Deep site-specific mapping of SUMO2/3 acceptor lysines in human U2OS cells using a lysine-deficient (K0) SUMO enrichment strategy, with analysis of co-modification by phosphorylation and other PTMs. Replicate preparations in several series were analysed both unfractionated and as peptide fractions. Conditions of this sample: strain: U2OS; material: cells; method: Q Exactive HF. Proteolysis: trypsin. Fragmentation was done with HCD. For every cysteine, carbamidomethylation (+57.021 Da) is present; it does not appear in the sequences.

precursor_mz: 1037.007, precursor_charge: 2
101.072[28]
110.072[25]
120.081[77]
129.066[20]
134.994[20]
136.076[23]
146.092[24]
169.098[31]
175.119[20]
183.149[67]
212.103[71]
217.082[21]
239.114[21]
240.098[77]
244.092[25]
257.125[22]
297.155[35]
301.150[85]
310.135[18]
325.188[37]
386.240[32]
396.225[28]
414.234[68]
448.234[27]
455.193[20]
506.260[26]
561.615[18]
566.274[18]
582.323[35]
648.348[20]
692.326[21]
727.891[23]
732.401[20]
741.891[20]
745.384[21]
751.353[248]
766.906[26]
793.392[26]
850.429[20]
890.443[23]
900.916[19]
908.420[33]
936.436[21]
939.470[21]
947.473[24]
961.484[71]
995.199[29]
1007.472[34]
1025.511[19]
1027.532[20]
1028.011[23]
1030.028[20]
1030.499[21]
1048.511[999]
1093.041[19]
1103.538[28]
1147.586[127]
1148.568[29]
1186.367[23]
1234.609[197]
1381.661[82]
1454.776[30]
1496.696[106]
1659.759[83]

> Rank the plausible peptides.
ASAALYDFSVPSSETVICR (99%)

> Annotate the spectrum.
| m/z | ion |
|---|---|
| 175.119 | y1 |
| 448.234 | y3 |
| 648.348 | y5 |
| 1048.511 | y9 |
| 1147.586 | y10 |
| 1234.609 | y11 |
| 1381.661 | y12 |
| 1496.696 | y13 |
| 1659.759 | y14 |
| 301.150 | b4 |
| 414.234 | b5 |
| 692.326 | b7 |
| 1030.499 | y9-H2O |
| 212.103 | b3-H2O |
| 396.225 | b5-H2O |
| 908.420 | b9-H2O |
| 1007.472 | b10-H2O |
| 386.240 | a5 |
| 217.082 | int SE |
| 120.081 | immonium F |
| 136.076 | immonium Y |

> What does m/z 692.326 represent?
The peak at m/z 692.326 is assigned to b7, which represents the first 7 residues (ASAALYD), charge 1+.